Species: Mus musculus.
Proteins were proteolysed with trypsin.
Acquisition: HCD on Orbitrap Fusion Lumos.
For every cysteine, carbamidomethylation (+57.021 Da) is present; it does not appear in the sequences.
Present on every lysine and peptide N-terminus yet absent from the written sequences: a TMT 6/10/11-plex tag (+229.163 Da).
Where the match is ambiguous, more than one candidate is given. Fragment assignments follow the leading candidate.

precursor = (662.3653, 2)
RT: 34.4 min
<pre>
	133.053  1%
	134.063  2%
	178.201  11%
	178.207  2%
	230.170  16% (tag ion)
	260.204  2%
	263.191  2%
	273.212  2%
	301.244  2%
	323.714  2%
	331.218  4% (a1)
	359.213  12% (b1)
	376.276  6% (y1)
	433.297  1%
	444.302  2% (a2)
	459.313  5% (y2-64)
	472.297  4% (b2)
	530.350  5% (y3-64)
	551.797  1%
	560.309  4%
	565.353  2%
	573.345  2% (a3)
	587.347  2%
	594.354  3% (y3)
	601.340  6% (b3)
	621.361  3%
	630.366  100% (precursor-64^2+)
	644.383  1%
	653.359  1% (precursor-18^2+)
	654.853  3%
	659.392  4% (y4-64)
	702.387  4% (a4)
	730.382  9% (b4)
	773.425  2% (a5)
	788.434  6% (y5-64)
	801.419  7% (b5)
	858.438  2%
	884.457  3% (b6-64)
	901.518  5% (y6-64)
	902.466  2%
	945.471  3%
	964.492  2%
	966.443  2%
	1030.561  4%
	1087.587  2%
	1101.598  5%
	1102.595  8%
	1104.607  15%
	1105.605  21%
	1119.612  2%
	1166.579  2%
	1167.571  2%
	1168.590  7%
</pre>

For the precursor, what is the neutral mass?
With 1.00728 as the proton mass, (m/z − 1.00728) × 2 = 1322.716 Da.

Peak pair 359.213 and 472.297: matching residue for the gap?
They sit 113.084 apart, and that matches leucine or isoleucine (L/I) (residue mass 113.084).

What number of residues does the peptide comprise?
7 residues in total.

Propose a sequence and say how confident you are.
EIEEAM(ox)K
Conf.: 99%

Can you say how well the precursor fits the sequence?
The error is +0.2 ppm, given a calculated m/z of 662.3652.

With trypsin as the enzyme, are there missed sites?
None present.

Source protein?
Serine and arginine-rich splicing factor 11 (Srsf11, E9Q6E5), residues 246 to 252.